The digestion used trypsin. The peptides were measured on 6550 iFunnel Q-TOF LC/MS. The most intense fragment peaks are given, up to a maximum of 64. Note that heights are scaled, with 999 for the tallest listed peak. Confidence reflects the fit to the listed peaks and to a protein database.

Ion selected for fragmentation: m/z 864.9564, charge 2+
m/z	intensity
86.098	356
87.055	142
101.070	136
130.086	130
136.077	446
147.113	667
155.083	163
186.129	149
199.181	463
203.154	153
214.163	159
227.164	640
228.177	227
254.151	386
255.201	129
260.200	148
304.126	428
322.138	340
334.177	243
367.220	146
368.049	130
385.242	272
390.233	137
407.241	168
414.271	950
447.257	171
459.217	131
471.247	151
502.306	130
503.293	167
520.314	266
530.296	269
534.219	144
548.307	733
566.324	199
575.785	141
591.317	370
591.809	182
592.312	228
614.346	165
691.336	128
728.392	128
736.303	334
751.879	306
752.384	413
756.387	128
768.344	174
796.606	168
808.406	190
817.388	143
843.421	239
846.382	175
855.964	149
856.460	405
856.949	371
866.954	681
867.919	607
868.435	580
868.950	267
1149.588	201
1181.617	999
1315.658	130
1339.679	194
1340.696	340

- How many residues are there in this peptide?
  Number of residues: 16.

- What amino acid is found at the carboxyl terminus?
  Lysine (K).

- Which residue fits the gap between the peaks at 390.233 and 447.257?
  The spacing comes out at 57.024. That corresponds to glycine (G), residue mass 57.021.

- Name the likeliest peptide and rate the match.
  1. LLYGTPQIDNAEPGIK | 0.99

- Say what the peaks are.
  y1 (147.113); y2 (260.200); y4 (414.271); y6 (614.346); y7 (728.392); y8 (843.421); y11 (1181.617); y11^2 (591.317); y13 (1339.679); y14^2 (751.879); y15^2 (808.406); b3 (390.233); b4 (447.257); b5 (548.307); b12 (1315.658); y1-17 (130.086); b5-18 (530.296); b7-17 (756.387); a2 (199.181); a5 (520.314); precursor-18^2 (855.964); precursor-17^2 (856.460); internal PG (155.083); internal YGT (322.138); internal LYG (334.177); imm L/I (86.098); imm N (87.055); imm Q (101.070); imm Y (136.077); y14^2 M+1 (752.384)

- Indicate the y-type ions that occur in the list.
  y1, y2, y4, y6, y7, y8, y11, y13, y14 and y15.